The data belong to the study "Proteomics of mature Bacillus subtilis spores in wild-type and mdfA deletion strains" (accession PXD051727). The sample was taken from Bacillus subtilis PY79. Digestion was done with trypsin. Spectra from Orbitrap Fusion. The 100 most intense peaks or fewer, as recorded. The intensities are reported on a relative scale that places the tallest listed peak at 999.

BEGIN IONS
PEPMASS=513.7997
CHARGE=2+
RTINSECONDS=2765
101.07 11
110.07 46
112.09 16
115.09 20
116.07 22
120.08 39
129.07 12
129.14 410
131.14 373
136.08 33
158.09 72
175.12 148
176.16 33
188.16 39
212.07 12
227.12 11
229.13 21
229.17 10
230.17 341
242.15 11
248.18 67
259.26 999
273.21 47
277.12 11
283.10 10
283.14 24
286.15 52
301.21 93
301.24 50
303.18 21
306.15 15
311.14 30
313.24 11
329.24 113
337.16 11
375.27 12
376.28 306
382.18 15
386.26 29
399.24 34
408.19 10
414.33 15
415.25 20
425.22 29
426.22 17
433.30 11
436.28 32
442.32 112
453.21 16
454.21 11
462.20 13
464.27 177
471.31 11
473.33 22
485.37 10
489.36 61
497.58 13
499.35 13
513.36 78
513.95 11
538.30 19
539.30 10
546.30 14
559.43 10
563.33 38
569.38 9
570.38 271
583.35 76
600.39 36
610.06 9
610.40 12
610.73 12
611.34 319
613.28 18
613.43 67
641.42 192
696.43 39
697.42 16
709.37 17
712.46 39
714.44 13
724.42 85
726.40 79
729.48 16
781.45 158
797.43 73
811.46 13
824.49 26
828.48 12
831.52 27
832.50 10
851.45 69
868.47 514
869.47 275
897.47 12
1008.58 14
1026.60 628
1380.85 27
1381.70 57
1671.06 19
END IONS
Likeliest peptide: (tmt)-AYFIGAR (very high)
Modifications: a TMT 6/10/11-plex tag on the N-terminus
Backbone bonds with an ion: 6 of 6
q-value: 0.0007
Protein: Beta-galactosidase GanA (ganA, O07012)
Position in protein: 577-583
Taxon: Bacillus subtilis
Fragment annotation: immonium R-NH3 112.09; immonium F 120.08; reporter ion 129.14; reporter ion 131.14; immonium Y 136.08; y1-NH3 158.09; y1 175.12; y2-NH3 229.13; whole tag 230.17; int. IGA 242.15; a1 273.21; y3-NH3 286.15; b1 301.21; y3 303.18; y4-NH3 399.24; a2 436.28; b2 464.27; y5-NH3 546.30; y5 563.33; a3 583.35; b3 611.34; a4 696.43; y6-NH3 709.37; b4 724.42; y6 726.40; b5 781.45; parent 1026.60